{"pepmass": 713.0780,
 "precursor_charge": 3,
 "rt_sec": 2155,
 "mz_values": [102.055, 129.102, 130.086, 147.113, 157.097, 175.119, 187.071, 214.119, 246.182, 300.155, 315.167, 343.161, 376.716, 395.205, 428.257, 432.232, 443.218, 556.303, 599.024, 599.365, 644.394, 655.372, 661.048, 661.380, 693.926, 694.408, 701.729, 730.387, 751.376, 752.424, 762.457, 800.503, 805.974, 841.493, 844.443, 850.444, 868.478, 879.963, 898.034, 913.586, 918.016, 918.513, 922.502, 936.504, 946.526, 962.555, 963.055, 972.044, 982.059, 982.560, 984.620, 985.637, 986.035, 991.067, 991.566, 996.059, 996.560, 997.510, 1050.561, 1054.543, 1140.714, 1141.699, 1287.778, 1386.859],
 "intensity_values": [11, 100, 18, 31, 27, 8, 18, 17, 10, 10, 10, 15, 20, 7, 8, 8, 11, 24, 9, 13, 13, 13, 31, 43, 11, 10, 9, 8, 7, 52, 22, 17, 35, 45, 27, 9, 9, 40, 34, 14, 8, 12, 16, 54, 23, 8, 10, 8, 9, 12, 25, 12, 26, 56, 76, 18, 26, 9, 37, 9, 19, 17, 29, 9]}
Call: GVGELASHVFGVAISRPTLVK 99%
PTMs: none; Elemental formula: C97H161N27O27; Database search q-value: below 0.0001; Protein: Cell division protein FtsA (ftsA, B2ULV3); Position in protein: 335-355; Protein's organism: Akkermansia muciniphila; Neutral mass: 2136.212 Da; Residues whose order the peaks leave open: G1-V2, S15-L19
Interpreted peaks: 102.055 immonium E | 129.102 a2 | 130.086 y1-17 | 147.113 y1 | 157.097 b2 | 187.071 int. GE | 214.119 b3 | 246.182 y2 | 300.155 int. GEL | 315.167 a4 | 343.161 b4 | 395.205 int. ASHV | 644.394 y12^2 | 661.048 y19^3 | 661.380 y19^3 isotope | 693.926 y13^2 | 751.376 b8 | 762.457 y14^2 | 800.503 y7 | 805.974 y15^2 | 841.493 y16^2 | 850.444 b9 | 898.034 y17^2 | 913.586 y8 | 946.526 b19^2 | 962.555 y18^2 | 963.055 y18^2 isotope | 982.059 y19-18^2 | 982.560 y19-17^2 | 984.620 y9 | 991.067 y19^2 | 991.566 y19^2 isotope | 996.059 b20^2 | 996.560 b20^2 isotope | 997.510 b10 | 1054.543 b11 | 1140.714 y11 | 1287.778 y12 | 1386.859 y13

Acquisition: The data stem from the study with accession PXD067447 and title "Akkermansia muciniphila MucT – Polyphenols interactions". Biological source: Akkermansia muciniphila ATCC BAA-835. Sample conditions: strain: MucT (ATCC BAA-835); material: cells; medium: basal medium; treatment: vehicle control; time: 21 h. Protease for the digest: trypsin. MS2 spectra: HCD, acquired on Orbitrap Exploris 480.